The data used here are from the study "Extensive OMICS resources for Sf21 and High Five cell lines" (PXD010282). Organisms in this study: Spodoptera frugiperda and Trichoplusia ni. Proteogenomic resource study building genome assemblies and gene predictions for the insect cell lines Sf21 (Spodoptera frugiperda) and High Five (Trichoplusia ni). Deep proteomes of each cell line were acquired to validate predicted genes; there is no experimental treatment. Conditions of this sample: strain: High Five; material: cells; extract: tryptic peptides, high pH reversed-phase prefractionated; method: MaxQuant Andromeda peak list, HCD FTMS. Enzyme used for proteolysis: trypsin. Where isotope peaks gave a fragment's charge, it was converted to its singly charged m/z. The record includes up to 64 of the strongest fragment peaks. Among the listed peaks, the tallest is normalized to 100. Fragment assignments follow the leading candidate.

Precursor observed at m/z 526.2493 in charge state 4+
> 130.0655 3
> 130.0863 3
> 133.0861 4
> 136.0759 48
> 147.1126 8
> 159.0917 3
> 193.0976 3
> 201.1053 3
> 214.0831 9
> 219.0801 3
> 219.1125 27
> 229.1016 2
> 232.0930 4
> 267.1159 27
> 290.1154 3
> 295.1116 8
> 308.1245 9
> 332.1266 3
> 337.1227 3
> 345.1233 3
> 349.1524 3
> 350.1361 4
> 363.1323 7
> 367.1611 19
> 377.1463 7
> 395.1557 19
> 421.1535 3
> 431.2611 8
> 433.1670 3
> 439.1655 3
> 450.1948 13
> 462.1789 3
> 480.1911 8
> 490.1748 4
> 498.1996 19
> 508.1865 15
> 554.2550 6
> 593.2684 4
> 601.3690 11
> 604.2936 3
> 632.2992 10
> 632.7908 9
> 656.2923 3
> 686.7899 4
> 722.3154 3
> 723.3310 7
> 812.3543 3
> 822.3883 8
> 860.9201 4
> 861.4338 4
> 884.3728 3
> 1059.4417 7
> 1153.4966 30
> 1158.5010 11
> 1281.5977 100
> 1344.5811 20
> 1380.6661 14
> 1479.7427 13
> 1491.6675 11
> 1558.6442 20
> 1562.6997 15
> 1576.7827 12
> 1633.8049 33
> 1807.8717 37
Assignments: y(1)-NH3+ 130.09; Imm-Y 136.08; y(1)+ 147.11; Imm-W 159.09; internal-PM-CO 201.11; internal-SSG-H2O 214.08; internal-MS 219.08; internal-PM 229.10; internal-SSG 232.09; a(2)+ 267.12; b(2)+ 295.11; internal-MSSG 363.13; y(4)+ 431.26; b(5)-H2O+ 508.19; y(6)+ 601.37; y(11)-H2O++ 632.30; y(11)-NH3++ 632.79; b(7)+ 722.32; y(16)++ 860.92; y(11)+ 1281.60; y(12)+ 1380.67; y(13)+ 1479.74; b(14)+ 1558.64; y(14)+ 1576.78; y(15)+ 1633.80; y(17)+ 1807.87
Interpretation: YMSSGPVVPMVWEGLNAVK + a calcium ion in place of two protons (+37.947 Da) (site open) - strong
Neutral mass: 2100.968 Da